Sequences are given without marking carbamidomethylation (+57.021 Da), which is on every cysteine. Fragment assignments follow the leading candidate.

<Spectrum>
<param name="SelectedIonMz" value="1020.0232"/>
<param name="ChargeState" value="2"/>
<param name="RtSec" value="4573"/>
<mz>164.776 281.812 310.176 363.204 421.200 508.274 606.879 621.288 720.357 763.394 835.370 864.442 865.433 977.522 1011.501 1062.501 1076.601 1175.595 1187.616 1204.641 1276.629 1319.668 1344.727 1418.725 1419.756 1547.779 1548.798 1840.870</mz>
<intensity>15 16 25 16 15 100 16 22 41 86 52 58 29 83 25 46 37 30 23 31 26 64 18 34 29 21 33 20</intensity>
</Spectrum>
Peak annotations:
y4 508.274
y7 763.394
y9 977.522
y12 1319.668
y8 864.442
b7 835.370
b9 1062.501
b6 720.357
y10 1076.601
y13 1418.725
y11 1204.641
b10 1175.595
b16^2+ 865.433
b11 1276.629
p-NH3^2+ 1011.501
y2 310.176
y11-NH3 1187.616
b5 621.288
y14 1547.779
b3 363.204
Peptide call: KAYEEVDQVLTGPTPTYK (confidence 0.99)
Calculated mass: 2038.0259 Da; Precursor mass error: +2.9 ppm; Share of listed intensity explained: 84%; Backbone bonds with an ion: 11 of 17; Protein match: Bifunctional cytochrome P450/NADPH--P450 reductase (BATR1942_01195, A0ABN3Z921); Location: 292-309; Species: Bacillus atrophaeus; Precursor neutral mass: 2038.032 Da; Stretches of unproven order: K1-Y3, G12-T14, P15-T16, Y17-K18

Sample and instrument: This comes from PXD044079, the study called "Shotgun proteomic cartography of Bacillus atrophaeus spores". The sample was taken from Bacillus atrophaeus ATCC 9372. Recorded for this sample: strain: ATCC 9372; material: spores; extract: SDS-PAGE single band, trypsin digest. Protease for the digest: trypsin. Measurements were performed with Q Exactive HF as the instrument.